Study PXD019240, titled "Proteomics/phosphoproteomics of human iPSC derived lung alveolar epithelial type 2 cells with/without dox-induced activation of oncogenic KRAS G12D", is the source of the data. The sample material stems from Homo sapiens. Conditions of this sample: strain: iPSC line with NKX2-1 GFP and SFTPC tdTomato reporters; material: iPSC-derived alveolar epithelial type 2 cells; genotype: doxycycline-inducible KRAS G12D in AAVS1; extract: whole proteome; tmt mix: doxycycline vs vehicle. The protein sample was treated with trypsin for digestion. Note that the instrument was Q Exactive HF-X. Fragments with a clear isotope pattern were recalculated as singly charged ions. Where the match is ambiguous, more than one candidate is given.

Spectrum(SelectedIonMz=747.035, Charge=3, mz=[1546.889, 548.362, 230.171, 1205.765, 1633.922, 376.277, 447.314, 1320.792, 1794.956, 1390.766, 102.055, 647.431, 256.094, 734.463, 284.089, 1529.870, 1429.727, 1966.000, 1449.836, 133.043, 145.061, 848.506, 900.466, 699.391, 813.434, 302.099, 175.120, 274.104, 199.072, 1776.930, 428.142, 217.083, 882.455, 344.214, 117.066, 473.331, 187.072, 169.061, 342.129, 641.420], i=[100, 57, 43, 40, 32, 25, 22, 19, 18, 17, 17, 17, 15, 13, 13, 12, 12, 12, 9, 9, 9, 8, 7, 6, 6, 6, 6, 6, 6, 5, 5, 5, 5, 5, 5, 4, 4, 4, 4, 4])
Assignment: GSEGDC(+57.02)SPEDK(+229.16)NSVTAK(+229.16), probability 99%
Mods: carbamidomethylation on C6, a TMT 6/10/11-plex tag on K11 and a TMT 6/10/11-plex tag on K17
Calculated monoisotopic mass: 2238.0840 Da
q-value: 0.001
From protein: G patch domain-containing protein 8 (GPATCH8, Q9UKJ3)
Location: 1075-1091
Annotation:
  376.277 y1+
  447.314 y2+
  548.362 y3+
  647.431 y4+
  734.463 y5+
  848.506 y6+
  1205.765 y7+
  1320.792 y8+
  1449.836 y9+
  1546.889 y10+
  1633.922 y11+
  1966.000 y14+
  145.061 b2+
  274.104 b3+
  1529.870 y10-NH3+
  1776.930 y12-NH3+
  256.094 b3-H2O+
  428.142 b5-H2O+
  117.066 a2+
  169.061 int. EG-H2O
  187.072 int. EG
  199.072 int. SE-H2O
  217.083 int. SE
  284.089 int. EGD-H2O
  302.099 int. EGD
  342.129 int. PED
  699.391 int. PEDK(+229.16)
  813.434 int. PEDK(+229.16)N
  900.466 int. PEDK(+229.16)NS
  102.055 imm(E)
  133.043 imm(C(cam))
  230.171 intact tag